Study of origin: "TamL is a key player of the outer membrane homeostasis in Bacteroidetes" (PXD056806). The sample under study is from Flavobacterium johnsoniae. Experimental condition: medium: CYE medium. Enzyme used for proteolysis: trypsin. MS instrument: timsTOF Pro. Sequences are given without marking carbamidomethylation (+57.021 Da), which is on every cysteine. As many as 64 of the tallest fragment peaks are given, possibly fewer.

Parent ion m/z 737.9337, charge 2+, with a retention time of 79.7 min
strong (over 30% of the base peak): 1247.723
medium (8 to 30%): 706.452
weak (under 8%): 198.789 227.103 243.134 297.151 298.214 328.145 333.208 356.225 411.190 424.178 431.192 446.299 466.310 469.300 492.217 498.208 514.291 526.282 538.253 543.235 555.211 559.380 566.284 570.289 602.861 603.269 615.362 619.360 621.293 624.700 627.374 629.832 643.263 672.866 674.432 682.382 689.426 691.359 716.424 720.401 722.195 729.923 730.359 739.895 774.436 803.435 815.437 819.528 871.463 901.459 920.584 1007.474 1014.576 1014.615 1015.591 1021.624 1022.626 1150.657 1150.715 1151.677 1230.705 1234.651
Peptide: LNPETTLFLIVSK (secure, 99%)
PTMs: none
Chemical formula: C69H115N15O20
Calculated monoisotopic mass: 1473.8443 Da
Precursor error: +5.8 ppm
Share of listed intensity explained: 69%
Cleavages seen: 9 of 12
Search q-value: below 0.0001
From protein: Glucose-6-phosphate isomerase (pgi, A0A1M5S0I3)
Location: 197-209
Observed mass: 1473.853 Da
Annotated peaks: 227.103 = int PE; 333.208 = y3; 446.299 = y4; 538.253 = b5-NH3; 559.380 = y5; 615.362 = y11-H2O^2; 672.866 = y12-NH3^2; 689.426 = y6-NH3; 706.452 = y6; 819.528 = y7; 920.584 = y8; 1021.624 = y9; 1022.626 = y9 13C; 1150.657 = y10; 1230.705 = y11-NH3; 1247.723 = y11